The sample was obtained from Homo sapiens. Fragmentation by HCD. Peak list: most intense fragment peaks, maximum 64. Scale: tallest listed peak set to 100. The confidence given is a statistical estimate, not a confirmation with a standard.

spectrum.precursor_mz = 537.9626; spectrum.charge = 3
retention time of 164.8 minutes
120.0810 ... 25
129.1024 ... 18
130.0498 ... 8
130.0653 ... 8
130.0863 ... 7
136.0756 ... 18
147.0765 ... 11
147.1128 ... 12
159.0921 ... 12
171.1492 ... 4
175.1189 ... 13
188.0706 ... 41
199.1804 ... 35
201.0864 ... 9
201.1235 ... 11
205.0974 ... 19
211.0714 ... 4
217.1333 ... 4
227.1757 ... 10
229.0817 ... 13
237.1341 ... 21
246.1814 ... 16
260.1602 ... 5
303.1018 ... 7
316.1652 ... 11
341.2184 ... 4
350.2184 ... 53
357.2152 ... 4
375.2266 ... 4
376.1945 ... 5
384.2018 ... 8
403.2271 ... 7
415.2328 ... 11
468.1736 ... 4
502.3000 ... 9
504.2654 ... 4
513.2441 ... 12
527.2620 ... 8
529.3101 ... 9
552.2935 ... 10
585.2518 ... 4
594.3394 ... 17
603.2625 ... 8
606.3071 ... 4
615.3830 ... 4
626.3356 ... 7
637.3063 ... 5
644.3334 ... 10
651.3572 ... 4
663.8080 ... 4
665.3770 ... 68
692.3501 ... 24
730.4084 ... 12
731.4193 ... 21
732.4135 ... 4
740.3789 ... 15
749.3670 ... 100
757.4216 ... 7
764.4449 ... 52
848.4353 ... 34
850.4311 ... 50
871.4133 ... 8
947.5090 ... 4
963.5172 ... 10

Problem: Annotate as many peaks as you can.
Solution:
* 147.11 = y1
* 246.18 = y2
* 375.23 = y3
* 504.27 = y4
* 692.35 = y6
* 749.37 = y7
* 848.44 = y8
* 947.51 = y9
* 237.13 = b2
* 350.22 = b3
* 594.34 = b5
* 665.38 = b6
* 764.44 = b7
* 129.10 = y1-H2O
* 130.09 = y1-NH3
* 357.22 = y3-H2O
* 316.17 = int. PFA
* 415.23 = int. PFAV
* 120.08 = imm F

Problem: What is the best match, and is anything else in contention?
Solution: VHLPFAVVGSTEEVK
Estimated probability: 0.99
Also possible: none close

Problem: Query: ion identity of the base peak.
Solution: The signal at m/z 749.3670 is annotated y7: the last 7 residues (GSTEEVK), charge 1+.

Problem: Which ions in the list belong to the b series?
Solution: b2, b3, b5, b6 and b7.

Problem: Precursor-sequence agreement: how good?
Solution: The theoretical value, m/z 537.9629, yields a relative error of -0.5 ppm.